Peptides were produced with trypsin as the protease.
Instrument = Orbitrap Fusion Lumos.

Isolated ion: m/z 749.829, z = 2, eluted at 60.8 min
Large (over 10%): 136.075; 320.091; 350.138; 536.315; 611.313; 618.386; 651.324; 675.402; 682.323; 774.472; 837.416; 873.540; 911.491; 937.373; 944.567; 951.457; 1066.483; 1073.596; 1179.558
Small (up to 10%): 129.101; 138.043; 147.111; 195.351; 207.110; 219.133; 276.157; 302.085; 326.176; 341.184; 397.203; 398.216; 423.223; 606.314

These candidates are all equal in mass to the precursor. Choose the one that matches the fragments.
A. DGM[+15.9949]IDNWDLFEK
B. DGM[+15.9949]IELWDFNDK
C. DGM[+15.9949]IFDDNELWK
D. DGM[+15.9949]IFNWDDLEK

A
b and y ions matched: 10 for A, 4 for B, 4 for C and 5 for D.

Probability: 0.99
Interpreted peaks:
ion	m/z
y1-H2O	129.101
y1	147.111
y2	276.157
b3-H2O	302.085
b3	320.091
y3	423.223
y4	536.315
y5	651.324
y6	837.416
y7	951.457
y8	1066.483
y9	1179.558